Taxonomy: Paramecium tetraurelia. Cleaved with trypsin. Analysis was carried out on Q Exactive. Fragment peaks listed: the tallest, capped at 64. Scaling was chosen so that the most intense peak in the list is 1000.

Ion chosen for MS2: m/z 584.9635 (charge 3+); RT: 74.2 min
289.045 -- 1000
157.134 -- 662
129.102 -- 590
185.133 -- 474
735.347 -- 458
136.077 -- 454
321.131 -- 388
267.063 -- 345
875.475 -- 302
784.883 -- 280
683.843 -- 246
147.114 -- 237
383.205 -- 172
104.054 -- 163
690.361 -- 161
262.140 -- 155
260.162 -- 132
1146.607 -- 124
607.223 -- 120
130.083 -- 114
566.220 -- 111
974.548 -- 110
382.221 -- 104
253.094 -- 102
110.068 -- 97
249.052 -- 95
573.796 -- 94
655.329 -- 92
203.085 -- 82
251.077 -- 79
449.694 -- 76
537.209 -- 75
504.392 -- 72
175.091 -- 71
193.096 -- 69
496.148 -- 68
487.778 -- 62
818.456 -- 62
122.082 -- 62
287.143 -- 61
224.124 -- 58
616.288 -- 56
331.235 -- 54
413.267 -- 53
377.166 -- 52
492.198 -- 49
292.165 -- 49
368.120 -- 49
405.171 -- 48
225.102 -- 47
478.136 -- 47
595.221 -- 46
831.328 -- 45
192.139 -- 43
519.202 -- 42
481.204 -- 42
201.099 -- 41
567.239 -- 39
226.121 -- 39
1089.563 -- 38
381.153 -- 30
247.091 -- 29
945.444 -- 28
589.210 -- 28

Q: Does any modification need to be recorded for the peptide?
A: None to report.

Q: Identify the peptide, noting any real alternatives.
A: ALVCGYGDVGKGCAQALK, probability 99%

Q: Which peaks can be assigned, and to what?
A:
- y1-H2O, 129.10
- imm(Y), 136.08
- y1, 147.11
- a2, 157.13
- y3, 331.24
- y10(2+), 487.78
- y12(2+), 573.80
- y13(2+), 655.33
- y14(2+), 683.84
- y7, 690.36
- y15(2+), 735.35
- y16(2+), 784.88
- y8, 818.46
- y9, 875.48
- y10, 974.55
- y11, 1089.56
- y12, 1146.61

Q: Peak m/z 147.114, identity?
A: The ion y1 accounts for m/z 147.114: the last residue (K), charge 1+.

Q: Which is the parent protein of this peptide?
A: Adenosylhomocysteinase (GSPATT00004317001, A0BCF6), residues 258 to 275.